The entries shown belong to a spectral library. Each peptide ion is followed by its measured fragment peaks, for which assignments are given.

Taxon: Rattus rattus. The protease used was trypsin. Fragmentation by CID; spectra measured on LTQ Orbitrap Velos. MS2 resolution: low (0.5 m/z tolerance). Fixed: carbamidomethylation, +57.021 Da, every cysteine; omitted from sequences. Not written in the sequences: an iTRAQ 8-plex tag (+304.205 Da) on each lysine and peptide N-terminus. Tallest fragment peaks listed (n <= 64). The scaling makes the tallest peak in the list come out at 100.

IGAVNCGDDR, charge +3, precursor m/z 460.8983
175.17 3 y1
214.16 2
273.70 5
275.15 3
290.25 11 y2
305.32 2
309.43 4
311.76 4 y5^2+
323.31 12 b4^2+
342.29 2
346.46 2
360.28 4
368.82 23 y6^2+
374.28 1
380.34 6 b5^2+
388.74 4
405.28 3 y3
409.86 9
414.98 2
417.34 1
418.39 24 y7^2+ or b1
419.36 2
420.29 1
424.89 4
431.02 1
433.61 100
437.89 1
473.80 5
475.34 9 b2
482.32 6 y9^2+
502.16 3
520.49 1
537.59 1
538.69 1
545.60 3
546.35 45 b3 or b8^2+
547.31 5
604.02 1
615.27 1
622.24 14 y5
623.21 2 y5 isotope
644.67 1
645.46 21 b4
646.44 3 b4 isotope
719.28 8 y6-NH3
720.28 2 y6-NH3 isotope
736.32 26 y6
737.30 5 y6 isotope
759.51 5 b5
760.51 1 b5 isotope
818.33 3 y7-NH3
835.41 2 y7
Assignment confidence: 99%